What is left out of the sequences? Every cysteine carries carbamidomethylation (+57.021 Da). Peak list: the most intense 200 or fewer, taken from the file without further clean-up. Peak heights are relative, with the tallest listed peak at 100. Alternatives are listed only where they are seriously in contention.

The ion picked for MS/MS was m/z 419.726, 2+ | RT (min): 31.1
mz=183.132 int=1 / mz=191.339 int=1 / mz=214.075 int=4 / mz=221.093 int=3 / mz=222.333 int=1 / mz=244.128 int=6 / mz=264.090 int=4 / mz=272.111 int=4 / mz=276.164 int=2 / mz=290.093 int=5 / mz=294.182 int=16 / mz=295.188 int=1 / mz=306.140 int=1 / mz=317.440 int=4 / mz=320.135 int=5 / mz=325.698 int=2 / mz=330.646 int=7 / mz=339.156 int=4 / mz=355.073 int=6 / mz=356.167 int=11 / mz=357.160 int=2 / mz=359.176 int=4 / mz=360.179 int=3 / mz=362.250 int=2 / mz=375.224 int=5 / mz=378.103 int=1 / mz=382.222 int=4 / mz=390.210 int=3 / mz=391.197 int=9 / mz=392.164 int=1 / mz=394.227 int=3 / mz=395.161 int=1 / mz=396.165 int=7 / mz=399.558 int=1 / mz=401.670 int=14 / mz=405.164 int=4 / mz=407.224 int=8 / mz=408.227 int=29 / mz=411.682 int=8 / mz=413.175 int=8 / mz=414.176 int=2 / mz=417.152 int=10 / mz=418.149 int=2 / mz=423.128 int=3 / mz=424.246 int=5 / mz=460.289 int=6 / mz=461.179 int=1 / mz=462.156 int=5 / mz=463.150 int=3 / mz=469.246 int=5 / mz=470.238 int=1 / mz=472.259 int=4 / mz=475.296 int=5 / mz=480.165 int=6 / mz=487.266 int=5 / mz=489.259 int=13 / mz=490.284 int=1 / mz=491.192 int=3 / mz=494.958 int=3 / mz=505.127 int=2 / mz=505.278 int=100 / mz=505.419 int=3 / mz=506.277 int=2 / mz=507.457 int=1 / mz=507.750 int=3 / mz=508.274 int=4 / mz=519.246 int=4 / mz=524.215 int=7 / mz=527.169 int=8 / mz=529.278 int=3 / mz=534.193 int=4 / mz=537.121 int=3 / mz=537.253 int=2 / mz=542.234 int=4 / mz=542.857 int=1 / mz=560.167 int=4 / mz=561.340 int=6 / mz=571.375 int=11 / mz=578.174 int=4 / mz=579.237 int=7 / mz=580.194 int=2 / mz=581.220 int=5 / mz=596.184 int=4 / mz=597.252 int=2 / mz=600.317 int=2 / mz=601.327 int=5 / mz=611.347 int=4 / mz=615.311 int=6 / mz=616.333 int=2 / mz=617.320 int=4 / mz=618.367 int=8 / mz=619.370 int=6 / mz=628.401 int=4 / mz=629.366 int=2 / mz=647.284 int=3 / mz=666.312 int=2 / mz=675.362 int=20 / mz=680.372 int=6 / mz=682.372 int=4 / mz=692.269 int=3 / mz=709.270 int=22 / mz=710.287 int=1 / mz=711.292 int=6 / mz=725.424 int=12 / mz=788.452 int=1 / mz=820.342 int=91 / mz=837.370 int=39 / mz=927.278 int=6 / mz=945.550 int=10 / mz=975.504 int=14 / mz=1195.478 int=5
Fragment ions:
  294.182 y2 +FK
  408.227 y3 +N
  505.278 y4 +P
  618.367 y5 +I
  221.093 b2 +YG
  391.197 y3-17
  487.266 y4-18
  359.176 internal-PNF
  472.259 internal-IPNF
  295.188 y2 M+1
  506.277 y4 M+1
  619.370 y5 M+1
Matches:
  YGIPNFK [95%]
Mods: none | Elemental formula: C41H59N9O10 | Theoretical neutral mass: 837.4385 Da | Share of listed intensity explained: 24% | Backbone bonds with an ion: 4 of 6 | Residues the ladder does not order: Y1-G2, F6-K7

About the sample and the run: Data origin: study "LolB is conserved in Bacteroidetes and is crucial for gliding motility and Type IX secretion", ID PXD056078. Organism: Flavobacterium johnsoniae. The proteins had been digested by trypsin. Analysis was carried out on timsTOF Pro.